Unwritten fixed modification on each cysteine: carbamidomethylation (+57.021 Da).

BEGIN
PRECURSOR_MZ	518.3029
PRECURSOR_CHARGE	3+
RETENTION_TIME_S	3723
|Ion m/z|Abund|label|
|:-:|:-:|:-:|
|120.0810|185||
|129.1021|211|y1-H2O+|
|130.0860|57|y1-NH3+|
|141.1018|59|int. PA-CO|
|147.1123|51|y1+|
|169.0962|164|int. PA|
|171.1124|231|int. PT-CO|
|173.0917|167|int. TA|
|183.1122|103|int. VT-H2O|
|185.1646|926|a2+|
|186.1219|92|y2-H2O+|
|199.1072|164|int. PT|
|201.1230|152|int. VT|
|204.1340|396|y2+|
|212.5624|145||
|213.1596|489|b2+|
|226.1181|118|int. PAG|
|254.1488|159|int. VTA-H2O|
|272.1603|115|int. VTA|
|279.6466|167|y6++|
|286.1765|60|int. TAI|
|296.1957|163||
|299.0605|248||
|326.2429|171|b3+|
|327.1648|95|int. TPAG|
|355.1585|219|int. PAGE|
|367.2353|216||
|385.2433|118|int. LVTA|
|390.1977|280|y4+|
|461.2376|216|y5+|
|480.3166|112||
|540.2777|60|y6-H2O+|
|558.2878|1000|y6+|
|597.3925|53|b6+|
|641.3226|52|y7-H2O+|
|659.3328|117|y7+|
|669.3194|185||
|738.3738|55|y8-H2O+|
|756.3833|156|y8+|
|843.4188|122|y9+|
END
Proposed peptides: {"VILVTAISPTPAGEGK": "99%"}
Calculated mass: 1551.8872 Da; Mass error: -0.2 ppm; Cleavages seen: 11 of 15; Source protein: Formate--tetrahydrofolate ligase (fhs, A0A1I7N5G1); Residues: 58-73; Order not shown by the fragments: V1-I2, V4-A6, G13-E14

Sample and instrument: The sample derives from Hyphomicrobium sp. MC8b. Experimental condition: strain: MC8b; material: cells; medium: mineral minimal medium; time: exponential phase; genome: PRJEB40967. Peptides were generated by digestion with trypsin. The measurements were made on Q Exactive HF.